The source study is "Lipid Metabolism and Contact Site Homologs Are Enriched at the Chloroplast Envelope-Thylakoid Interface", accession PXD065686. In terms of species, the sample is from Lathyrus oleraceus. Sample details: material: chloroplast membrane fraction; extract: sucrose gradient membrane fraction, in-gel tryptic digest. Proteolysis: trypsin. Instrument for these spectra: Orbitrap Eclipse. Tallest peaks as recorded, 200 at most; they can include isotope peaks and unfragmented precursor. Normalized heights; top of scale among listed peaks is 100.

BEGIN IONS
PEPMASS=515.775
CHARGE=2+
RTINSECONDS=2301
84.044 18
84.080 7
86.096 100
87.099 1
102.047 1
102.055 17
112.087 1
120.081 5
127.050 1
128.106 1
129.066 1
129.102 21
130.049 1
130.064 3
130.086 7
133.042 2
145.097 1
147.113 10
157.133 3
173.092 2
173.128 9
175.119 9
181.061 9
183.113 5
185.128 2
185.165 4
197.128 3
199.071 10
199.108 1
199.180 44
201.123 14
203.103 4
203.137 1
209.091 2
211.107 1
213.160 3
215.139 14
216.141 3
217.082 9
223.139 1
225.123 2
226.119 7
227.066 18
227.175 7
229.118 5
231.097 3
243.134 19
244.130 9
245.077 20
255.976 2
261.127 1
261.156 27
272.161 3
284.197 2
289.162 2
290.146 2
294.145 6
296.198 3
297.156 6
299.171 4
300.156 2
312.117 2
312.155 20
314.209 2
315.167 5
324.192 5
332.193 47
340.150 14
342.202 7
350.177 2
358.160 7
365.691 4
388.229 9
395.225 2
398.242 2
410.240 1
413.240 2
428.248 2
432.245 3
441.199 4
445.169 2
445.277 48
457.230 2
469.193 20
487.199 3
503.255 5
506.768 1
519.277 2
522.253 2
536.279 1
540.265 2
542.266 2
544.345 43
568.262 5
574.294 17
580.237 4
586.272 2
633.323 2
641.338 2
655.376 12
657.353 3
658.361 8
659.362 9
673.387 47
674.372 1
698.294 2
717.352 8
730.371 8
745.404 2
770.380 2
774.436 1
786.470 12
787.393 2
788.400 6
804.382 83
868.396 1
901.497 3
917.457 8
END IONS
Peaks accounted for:
86.096	L/I immonium
445.277	y4
673.387	y6
332.193	y3
544.345	y5
261.156	y2
129.102	y1-H2O
245.077	b2
469.193	b4-H2O
243.134	internal-IE
227.066	b2-H2O
84.044	E-H2O immonium
102.055	a1
215.139	internal-IE-CO
340.150	b3-H2O
201.123	internal-DI-CO
786.470	y7
655.376	y6-H2O
147.113	y1
244.130	y2-NH3
217.082	a2
130.086	y1-NH3
342.202	internal-IEV
358.160	b3
84.080	K-NH3 immonium
315.167	y3-NH3
229.118	internal-DI
324.192	internal-IEV-H2O
568.262	b5-H2O
299.171	internal-IAN
185.165	internal-VI-CO
216.141	internal-IE-CO isotope
157.133	internal-IA-CO
901.497	y8
213.160	internal-VI
487.199	b4
586.272	b5
413.240	internal-EVIA
185.128	internal-IA
457.230	internal-DIEV
398.242	internal-VIAN
284.197	internal-VIA
225.123	internal-IE-H2O
428.248	y4-NH3
506.768	parent-H2O^2
223.139	y4^2
87.099	L/I immonium isotope
Top candidate: EDIEVIANK (firm)
Mods: none | Calculated mass: 1029.5342 Da | Intensity explained: 61% | Cleavages seen: 8 of 8 | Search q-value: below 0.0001